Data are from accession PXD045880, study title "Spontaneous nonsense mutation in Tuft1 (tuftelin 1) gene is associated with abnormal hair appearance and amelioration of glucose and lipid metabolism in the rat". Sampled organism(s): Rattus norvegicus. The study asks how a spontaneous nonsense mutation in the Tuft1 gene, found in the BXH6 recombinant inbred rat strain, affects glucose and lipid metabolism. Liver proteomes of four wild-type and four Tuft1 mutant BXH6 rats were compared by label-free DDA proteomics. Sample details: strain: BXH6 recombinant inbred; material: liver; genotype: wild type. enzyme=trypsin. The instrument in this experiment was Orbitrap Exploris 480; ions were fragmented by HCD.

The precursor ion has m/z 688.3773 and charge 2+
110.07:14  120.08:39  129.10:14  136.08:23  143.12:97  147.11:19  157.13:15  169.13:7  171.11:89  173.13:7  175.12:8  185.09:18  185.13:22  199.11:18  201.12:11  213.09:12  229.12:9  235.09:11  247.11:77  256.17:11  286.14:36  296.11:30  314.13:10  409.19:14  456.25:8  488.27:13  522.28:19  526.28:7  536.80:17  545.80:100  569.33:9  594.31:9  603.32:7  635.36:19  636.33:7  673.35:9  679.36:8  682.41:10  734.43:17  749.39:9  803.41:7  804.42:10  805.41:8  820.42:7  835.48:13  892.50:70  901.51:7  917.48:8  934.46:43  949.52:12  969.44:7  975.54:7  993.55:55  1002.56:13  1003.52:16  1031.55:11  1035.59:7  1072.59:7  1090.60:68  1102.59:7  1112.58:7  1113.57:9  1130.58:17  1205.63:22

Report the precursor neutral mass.
Using (m/z − 1.00728) × 2, the mass is 1374.740 Da.

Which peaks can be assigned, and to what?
{"147.11": "y1 +K", "296.11": "y2 +C(mmts)", "409.19": "y3 +L", "522.28": "y4 +L", "635.36": "y5 +I", "734.43": "y6 +V", "835.48": "y7 +T", "892.50": "y8 +G", "993.55": "y9 +T", "1090.60": "y10 +P", "545.80": "y10++", "1205.63": "y11 +D", "603.32": "y11++", "171.11": "b2 +GL", "286.14": "b3 +D", "129.10": "y1-H2O", "975.54": "y9-H2O", "488.27": "y9-H2O++", "1072.59": "y10-H2O", "536.80": "y10-H2O++", "594.31": "y11-H2O++", "143.12": "a2", "679.36": "prec-H2O++", "173.13": "internal TV-CO", "185.09": "internal DP-CO", "199.11": "internal PT", "201.12": "internal TV", "213.09": "internal DP", "229.12": "internal LD", "314.13": "internal DPT", "456.25": "internal PTGTV", "569.33": "internal PTGTVI"}

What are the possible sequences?
1. GLDPTGTVILLC(mmts)K | fairly confident

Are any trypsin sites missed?
Missed cleavages: none.

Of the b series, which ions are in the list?
b2 and b3.

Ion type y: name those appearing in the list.
y1, y2, y3, y4, y5, y6, y7, y8, y9, y10 and y11.